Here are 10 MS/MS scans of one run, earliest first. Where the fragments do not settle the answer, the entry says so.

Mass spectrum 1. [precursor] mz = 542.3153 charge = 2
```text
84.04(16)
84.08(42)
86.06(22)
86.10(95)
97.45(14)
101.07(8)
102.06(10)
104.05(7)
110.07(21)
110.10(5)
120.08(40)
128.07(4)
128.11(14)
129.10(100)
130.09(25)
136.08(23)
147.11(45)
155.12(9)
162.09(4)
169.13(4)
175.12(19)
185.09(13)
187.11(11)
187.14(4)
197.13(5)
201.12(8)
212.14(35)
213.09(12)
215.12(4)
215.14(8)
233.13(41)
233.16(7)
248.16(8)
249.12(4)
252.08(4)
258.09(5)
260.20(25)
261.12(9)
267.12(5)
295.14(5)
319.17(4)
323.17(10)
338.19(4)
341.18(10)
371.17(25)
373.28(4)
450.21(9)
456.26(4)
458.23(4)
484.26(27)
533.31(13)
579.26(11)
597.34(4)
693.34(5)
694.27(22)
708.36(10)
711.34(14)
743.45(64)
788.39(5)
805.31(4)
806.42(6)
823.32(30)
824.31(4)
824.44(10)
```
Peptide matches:
#1 (+26)-EGKPC(cam)IIIK - moderate
Interpreted peaks: 84.04 -> imm. E-H2O, 84.08 -> imm. K-NH3, 86.10 -> imm. L/I, 102.06 -> imm. E, 128.07 -> a1, 129.10 -> y1-H2O, 130.09 -> y1-NH3, 147.11 -> y1, 185.09 -> a2, 213.09 -> b2, 260.20 -> y2, 323.17 -> b3-H2O, 341.18 -> b3, 371.17 -> internal PC(cam)I, 373.28 -> y3, 484.26 -> internal PC(cam)II, 533.31 -> precursor-H2O^2+, 597.34 -> internal PC(cam)III, 693.34 -> b6-H2O, 711.34 -> b6, 743.45 -> y6, 806.42 -> b7-H2O, 824.44 -> b7

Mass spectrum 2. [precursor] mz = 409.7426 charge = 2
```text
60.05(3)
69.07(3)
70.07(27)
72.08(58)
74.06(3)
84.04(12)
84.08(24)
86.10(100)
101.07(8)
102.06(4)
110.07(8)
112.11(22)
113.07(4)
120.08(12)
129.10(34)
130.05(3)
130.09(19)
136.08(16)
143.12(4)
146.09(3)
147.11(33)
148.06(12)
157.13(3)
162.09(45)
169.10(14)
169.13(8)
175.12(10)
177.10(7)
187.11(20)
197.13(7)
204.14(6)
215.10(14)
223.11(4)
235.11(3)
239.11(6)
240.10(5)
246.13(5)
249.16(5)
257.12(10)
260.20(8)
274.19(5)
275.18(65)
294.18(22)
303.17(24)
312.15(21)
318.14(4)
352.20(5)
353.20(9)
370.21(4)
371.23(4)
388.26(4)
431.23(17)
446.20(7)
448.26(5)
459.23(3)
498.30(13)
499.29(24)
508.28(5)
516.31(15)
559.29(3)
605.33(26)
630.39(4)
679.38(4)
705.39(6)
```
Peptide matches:
#1 (+26)-LYGAQIK - moderate
Interpreted peaks: 84.04 -> imm. Q-NH3, 84.08 -> imm. K-NH3, 86.10 -> imm. L/I, 101.07 -> imm. Q, 112.11 -> a1, 129.10 -> y1-H2O, 130.09 -> y1-NH3, 136.08 -> imm. Y, 147.11 -> y1, 257.12 -> internal GAQ, 260.20 -> y2, 275.18 -> a2, 303.17 -> b2, 370.21 -> internal GAQI, 371.23 -> y3-NH3, 388.26 -> y3, 431.23 -> b4, 499.29 -> y5-NH3, 516.31 -> y5, 559.29 -> b5, 679.38 -> y6

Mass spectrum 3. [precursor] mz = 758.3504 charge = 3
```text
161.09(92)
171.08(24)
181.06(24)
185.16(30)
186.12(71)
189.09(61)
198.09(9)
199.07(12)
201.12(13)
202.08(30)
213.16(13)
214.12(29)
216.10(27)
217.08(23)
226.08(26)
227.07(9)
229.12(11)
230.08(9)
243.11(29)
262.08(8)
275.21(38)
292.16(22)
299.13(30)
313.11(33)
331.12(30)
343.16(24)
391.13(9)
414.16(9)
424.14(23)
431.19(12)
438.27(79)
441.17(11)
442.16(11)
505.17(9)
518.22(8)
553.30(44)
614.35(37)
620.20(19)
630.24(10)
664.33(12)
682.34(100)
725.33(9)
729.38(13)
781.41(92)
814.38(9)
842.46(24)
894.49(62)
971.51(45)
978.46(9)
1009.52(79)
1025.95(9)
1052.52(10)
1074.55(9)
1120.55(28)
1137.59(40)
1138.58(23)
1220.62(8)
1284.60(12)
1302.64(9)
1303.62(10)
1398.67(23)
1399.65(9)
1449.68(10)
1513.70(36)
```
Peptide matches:
#1 TSQNSELNNM(ox)QDLVEDYKK via the M+1 peak - moderate
#2 TSQNSELN(deam)NM(ox)QDLVEDYKK - very weak
Interpreted peaks for the first candidate: 161.09 -> a2, 171.08 -> b2-H2O, 185.16 -> internal LV-CO, 189.09 -> b2, 198.09 -> internal SQ-H2O, 199.07 -> internal SE-H2O, 201.12 -> internal DL-CO, 202.08 -> internal NS, 213.16 -> internal LV, 216.10 -> internal SQ, 217.08 -> internal SE, 229.12 -> internal DL, 243.11 -> internal QN, 262.08 -> internal NM(ox), 275.21 -> y2, 292.16 -> internal YK, 299.13 -> b3-H2O, 313.11 -> internal NSE-H2O, 331.12 -> internal NSE, 391.13 -> internal M(ox)QD, 414.16 -> b4-NH3, 431.19 -> b4, 438.27 -> y3, 505.17 -> internal NM(ox)QD, 518.22 -> b5, 553.30 -> y4, 630.24 -> b6-NH3, 664.33 -> y5-H2O, 682.34 -> y5, 781.41 -> y6, 894.49 -> y7, 978.46 -> y16^2+, 1009.52 -> y8, 1120.55 -> y9-NH3, 1137.59 -> y9, 1220.62 -> y10-CH4SO, 1284.60 -> y10, 1398.67 -> y11

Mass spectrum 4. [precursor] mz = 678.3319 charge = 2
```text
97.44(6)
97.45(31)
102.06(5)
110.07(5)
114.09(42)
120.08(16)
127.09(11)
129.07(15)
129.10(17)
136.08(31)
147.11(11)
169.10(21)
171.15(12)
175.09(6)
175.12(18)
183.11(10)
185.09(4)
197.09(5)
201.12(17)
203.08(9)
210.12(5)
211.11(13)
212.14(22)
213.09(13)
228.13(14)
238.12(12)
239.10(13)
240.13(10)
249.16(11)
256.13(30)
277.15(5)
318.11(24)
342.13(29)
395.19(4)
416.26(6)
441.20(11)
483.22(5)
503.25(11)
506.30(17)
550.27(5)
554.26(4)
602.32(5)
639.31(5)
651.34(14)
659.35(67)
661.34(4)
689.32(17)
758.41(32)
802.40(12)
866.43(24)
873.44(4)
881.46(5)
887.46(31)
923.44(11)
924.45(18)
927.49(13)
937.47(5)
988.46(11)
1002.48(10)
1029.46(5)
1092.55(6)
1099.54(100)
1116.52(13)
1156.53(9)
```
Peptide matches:
#1 (+26)-NVQDAIADAEQR - weak
Interpreted peaks: 102.06 -> imm. E, 175.12 -> y1, 212.14 -> a2, 240.13 -> b2, 483.22 -> b4, 503.25 -> y4, 554.26 -> b5, 689.32 -> y6, 802.40 -> y7, 873.44 -> y8, 924.45 -> b9, 988.46 -> y9, 1116.52 -> y10

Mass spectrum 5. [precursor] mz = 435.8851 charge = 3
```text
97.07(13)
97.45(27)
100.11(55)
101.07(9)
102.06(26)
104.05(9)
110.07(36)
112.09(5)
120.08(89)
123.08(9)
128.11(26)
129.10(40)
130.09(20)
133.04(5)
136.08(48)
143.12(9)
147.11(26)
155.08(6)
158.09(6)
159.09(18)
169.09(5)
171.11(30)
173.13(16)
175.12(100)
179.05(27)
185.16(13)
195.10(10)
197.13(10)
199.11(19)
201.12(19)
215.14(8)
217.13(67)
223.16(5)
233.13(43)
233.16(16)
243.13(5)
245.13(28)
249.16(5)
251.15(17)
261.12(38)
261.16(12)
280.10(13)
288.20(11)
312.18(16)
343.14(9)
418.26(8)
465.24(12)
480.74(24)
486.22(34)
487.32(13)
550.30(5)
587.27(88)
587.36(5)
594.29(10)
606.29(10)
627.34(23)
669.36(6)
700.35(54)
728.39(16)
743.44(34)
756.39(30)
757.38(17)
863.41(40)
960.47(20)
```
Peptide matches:
#1 TPFPYITC(pam)HR - strong
Interpreted peaks: 110.07 -> imm. H, 112.09 -> imm. R-NH3, 120.08 -> imm. F, 136.08 -> imm. Y, 158.09 -> y1-NH3, 171.11 -> a2, 175.12 -> y1, 197.13 -> internal IT-H2O, 199.11 -> b2, 215.14 -> internal IT, 217.13 -> internal PF-CO, 233.13 -> internal PY-CO, 245.13 -> internal PF, 261.12 -> internal PY, 312.18 -> y2, 480.74 -> y7^2+, 486.22 -> y3, 587.27 -> y4, 594.29 -> y9-NH3^2+, 606.29 -> b5, 700.35 -> y5, 863.41 -> y6, 960.47 -> y7

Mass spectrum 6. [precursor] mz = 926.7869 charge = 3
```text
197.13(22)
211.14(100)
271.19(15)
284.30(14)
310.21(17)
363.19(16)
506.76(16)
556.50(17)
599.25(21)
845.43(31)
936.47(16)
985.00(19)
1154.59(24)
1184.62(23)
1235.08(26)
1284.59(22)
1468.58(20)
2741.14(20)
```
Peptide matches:
#1 LPVSSSTSNLHVDREQDVITC(cam)YEK via the M+1 peak - weak
Interpreted peaks: 211.14 -> b2, 310.21 -> b3, 599.25 -> y4, 1284.59 -> y10

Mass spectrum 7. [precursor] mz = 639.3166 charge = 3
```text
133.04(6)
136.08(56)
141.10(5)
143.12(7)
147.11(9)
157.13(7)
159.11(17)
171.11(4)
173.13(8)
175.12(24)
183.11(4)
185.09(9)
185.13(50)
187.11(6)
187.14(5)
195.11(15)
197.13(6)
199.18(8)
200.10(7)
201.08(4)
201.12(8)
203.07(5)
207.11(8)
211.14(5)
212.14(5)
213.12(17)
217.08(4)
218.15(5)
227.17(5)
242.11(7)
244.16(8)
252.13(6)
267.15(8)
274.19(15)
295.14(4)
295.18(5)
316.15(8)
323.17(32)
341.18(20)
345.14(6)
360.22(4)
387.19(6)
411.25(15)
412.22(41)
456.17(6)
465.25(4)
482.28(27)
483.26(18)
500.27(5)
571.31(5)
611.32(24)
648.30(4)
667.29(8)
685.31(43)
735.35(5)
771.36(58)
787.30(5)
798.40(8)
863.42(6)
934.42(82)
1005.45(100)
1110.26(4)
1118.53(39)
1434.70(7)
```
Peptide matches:
#1 (+26)-VSQAASDLLAYC(cam)EAHVR - strong
Interpreted peaks: 133.04 -> imm. C(cam), 136.08 -> imm. Y, 175.12 -> y1, 185.13 -> a2, 195.11 -> b2-H2O, 199.18 -> internal LL-CO, 200.10 -> internal QA, 201.08 -> internal EA, 203.07 -> internal SD, 213.12 -> b2, 227.17 -> internal LL, 274.19 -> y2, 316.15 -> internal SDL, 323.17 -> b3-H2O, 341.18 -> b3, 345.14 -> internal AASD, 387.19 -> internal ASDL, 411.25 -> y3, 412.22 -> b4, 465.25 -> b5-H2O, 482.28 -> y4, 483.26 -> b5, 611.32 -> y5, 667.29 -> b7-H2O, 685.31 -> b7, 771.36 -> y6, 798.40 -> b8, 934.42 -> y7, 1005.45 -> y8, 1118.53 -> y9

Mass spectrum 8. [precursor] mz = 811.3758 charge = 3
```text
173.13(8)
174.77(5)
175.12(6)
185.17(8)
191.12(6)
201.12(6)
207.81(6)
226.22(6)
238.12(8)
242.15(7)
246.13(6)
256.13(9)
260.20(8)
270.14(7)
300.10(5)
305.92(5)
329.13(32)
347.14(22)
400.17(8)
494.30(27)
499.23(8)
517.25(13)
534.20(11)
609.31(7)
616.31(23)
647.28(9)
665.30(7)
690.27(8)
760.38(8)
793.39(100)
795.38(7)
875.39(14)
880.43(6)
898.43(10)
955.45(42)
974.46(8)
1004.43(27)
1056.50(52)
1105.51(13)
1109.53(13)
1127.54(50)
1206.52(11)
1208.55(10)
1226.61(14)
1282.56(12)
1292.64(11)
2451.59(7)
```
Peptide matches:
#1 VSC(cam)LGVTDDGMAVATGSW(ox)DSFLK - moderate
Interpreted peaks: 173.13 -> internal VT-CO, 201.12 -> internal VT, 242.15 -> internal AVA, 260.20 -> y2, 329.13 -> b3-H2O, 347.14 -> b3, 494.30 -> y4, 499.23 -> b5-H2O, 517.25 -> b5, 609.31 -> y5, 616.31 -> b6, 793.39 -> y6-H2O, 880.43 -> y7-H2O, 898.43 -> y7, 955.45 -> y8, 1004.43 -> b10, 1056.50 -> y9, 1109.53 -> y10-H2O, 1127.54 -> y10, 1206.52 -> b12, 1226.61 -> y11

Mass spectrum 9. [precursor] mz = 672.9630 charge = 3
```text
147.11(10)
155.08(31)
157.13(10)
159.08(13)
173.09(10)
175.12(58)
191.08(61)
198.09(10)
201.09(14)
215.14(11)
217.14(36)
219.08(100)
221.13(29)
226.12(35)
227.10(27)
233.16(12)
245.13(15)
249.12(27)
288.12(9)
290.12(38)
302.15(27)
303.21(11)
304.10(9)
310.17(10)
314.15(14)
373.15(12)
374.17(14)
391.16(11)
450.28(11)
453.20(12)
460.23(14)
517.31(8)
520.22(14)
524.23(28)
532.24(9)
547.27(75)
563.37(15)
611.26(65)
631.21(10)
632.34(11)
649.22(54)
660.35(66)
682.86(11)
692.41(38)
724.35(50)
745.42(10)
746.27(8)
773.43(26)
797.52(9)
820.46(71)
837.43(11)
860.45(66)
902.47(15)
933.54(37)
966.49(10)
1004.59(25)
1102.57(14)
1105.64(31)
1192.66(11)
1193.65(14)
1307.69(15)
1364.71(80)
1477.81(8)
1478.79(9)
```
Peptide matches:
#1 (carb)-MEDTEPFSAELLSAMM(ox)R - weak
#2 (carb)-MEDTEPFSAELLSAM(ox)MR - very weak
Interpreted peaks for the first candidate: 175.12 -> y1, 227.10 -> y3^2+, 288.12 -> internal SAE, 290.12 -> internal SAM, 304.10 -> b2, 374.17 -> internal EPF, 453.20 -> y3, 460.23 -> y4-CH4SO, 524.23 -> y4, 532.24 -> internal PFSAE, 547.27 -> y5-CH4SO, 611.26 -> y5, 631.21 -> b5-H2O, 649.22 -> b5, 660.35 -> y6-CH4SO, 724.35 -> y6, 746.27 -> b6, 837.43 -> y7, 902.47 -> y8-CH4SO, 966.49 -> y8

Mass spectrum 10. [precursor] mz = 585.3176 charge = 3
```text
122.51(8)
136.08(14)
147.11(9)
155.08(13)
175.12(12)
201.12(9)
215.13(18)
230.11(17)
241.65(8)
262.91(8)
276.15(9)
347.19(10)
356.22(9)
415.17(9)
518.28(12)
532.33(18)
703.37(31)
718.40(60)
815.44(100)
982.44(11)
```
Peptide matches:
#1 TQITYLAFPGEMLLR via the M+1 peak - strong
Interpreted peaks: 136.08 -> imm. Y, 155.08 -> internal PG, 175.12 -> y1, 230.11 -> b2, 415.17 -> internal PGEM, 532.33 -> y4, 703.37 -> b6-NH3, 718.40 -> y6, 815.44 -> y7

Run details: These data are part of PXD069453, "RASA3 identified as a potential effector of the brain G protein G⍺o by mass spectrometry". Sample species: Mus musculus. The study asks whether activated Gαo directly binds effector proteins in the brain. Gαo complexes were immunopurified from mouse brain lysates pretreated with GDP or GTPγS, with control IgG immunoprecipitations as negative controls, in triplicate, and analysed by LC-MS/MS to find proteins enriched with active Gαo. Sample details: material: whole brain lysate immunoprecipitate; treatment: anti-Gαo IP, GDP; dose: 100 µM nucleotide; extract: gel plug in-gel tryptic digest. enzyme=trypsin. The spectra come from Q Exactive Plus, and fragmentation was by HCD.